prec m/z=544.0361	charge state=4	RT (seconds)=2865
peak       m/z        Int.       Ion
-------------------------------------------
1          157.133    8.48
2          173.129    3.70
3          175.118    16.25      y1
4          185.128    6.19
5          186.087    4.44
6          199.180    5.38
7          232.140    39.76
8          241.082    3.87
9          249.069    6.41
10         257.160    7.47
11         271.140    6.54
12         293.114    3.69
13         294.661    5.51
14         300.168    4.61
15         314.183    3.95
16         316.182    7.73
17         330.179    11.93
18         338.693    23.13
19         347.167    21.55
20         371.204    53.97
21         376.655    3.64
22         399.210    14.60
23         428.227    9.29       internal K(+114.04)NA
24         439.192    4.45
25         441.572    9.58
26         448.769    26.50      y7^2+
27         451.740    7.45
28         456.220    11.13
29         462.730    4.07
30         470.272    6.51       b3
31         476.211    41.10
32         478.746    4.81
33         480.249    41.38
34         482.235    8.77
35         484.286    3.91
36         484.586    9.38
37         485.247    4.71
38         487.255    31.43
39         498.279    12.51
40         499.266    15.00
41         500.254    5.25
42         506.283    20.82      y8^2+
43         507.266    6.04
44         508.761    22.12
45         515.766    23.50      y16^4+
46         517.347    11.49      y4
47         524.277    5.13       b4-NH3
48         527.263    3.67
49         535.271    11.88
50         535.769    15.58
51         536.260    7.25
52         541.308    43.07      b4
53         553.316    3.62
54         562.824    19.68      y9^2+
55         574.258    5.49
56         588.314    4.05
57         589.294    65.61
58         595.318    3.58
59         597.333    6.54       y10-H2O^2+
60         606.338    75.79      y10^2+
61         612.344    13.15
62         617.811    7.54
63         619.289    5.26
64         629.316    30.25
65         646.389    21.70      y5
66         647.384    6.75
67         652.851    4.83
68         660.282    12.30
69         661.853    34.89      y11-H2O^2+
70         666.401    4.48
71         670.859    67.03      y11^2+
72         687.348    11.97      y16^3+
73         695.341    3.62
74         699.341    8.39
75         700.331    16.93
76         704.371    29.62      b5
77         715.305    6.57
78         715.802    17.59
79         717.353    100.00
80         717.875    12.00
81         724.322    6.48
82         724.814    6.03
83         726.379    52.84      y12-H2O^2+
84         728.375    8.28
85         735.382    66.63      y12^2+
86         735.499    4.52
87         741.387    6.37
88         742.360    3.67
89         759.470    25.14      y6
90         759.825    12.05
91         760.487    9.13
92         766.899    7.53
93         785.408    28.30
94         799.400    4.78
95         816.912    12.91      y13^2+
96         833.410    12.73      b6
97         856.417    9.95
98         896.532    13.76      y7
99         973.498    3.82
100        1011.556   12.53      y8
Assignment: IK(+114.04)NAYEESLDHLETLKR
Assignment confidence: high
Molecular formula: C94H153N27O32
Precursor error: -1.0 ppm
Matched intensity: 39%
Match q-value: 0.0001
Organism: Mus musculus
Order not shown by the fragments: K2-N3, T14-K16

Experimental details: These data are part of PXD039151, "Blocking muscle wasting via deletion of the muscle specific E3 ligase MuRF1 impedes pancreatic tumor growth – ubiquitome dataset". The biological source of the sample is Mus musculus. Protease used: trypsin. MS/MS on Orbitrap Fusion Lumos, fragmentation by HCD.